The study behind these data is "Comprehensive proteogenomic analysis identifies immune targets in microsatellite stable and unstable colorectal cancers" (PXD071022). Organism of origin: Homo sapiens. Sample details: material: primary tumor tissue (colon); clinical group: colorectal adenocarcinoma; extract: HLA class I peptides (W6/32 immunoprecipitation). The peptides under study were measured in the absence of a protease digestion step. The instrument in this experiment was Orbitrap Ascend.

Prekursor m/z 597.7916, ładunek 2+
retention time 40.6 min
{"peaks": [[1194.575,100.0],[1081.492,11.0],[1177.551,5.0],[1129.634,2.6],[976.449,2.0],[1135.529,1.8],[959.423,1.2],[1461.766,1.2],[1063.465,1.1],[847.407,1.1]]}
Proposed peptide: REFREEESL, probability 0.90
Molecular formula: C50H79N15O19
Calculated monoisotopic mass: 1193.5677 Da
Share of listed intensity explained: 83%
From protein: DNA-dependent protein kinase catalytic subunit (PRKDC, P78527)
Organism: Homo sapiens
Order not fixed by the main ion series: R1-E6
Assignments:
847.407	b6
959.423	b7-NH3
976.449	b7
1063.465	b8
1194.575	precursor